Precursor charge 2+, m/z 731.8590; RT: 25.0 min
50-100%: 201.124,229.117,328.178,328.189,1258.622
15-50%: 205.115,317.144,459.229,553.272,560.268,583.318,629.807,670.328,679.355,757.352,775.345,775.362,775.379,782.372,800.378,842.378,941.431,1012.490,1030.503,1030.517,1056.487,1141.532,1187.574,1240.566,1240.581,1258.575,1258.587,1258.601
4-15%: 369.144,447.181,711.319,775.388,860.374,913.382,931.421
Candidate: DIVMTQSPDSLAVS (confident, 99%)
Calculated monoisotopic mass: 1461.7021 Da; Intensity explained: 48%; Source protein: Immunoglobulin kappa variable 4-1 (IGKV4-1, P06312); Protein positions: 21-34; Organism: Homo sapiens; Precursor neutral mass: 1461.703 Da; Order not fixed by the main ion series: D1-I2, P8-L11, V13-S14
Fragment ions: 201.124 a2 | 229.117 b2 | 328.189 b3 | 459.229 b4 | 1258.601 b12 | 670.328 b6-H2O | 205.115 y2 | 757.352 b7-H2O | 560.268 b5 | 317.144 TQS internal | 775.362 b7 | 775.379 y8 | 1187.574 b11 | 1240.581 b12-H2O | 1056.487 b10-H2O

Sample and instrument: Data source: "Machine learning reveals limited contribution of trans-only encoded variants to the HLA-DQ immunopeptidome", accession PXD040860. Taxonomy: Homo sapiens. The sample: run type: fraction series; strain: IHW09093; material: HLA-homozygous B lymphoblastoid cells; medium: RPMI with 15% fetal bovine serum and sodium pyruvate; extract: HLA-DQ-bound peptides (SPVL3 antibody affinity eluate); fraction: RP-HPLC fraction 21. Note that the peptides were measured with no protease digestion. MS used: TripleTOF 5600.